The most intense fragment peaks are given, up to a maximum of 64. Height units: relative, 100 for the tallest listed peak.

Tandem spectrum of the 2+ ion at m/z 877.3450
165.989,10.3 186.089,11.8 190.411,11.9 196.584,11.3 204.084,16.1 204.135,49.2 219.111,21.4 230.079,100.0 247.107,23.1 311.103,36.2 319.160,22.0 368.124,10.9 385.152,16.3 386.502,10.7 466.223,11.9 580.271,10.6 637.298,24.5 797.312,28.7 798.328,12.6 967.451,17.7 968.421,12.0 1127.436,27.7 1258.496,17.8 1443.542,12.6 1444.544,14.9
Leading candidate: YM(+15.99)GQMC(+57.02)GLC(+57.02)GNFDGK [99%]
Chemical formula: C71H108N20O24S4
Error: +1.5 ppm
Matched intensity: 43%
Species: Homo sapiens
Residues the ladder does not order: Y1-M2, M5-L8, G14-K15
Annotated peaks:
- y2, 204.135
- b2-CH4SO, 247.107
- b2, 311.103
- y3, 319.160
- b3, 368.124
- y4, 466.223
- y5, 580.271
- y6, 637.298
- y7, 797.312
- y11, 1258.496

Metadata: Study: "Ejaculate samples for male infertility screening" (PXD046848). The sample was prepared from Homo sapiens. Recorded for this sample: material: seminal plasma; clinical group: healthy normozoospermic fertile. Proteins were subjected to digestion with trypsin. The mass spectrometer was Q Exactive HF.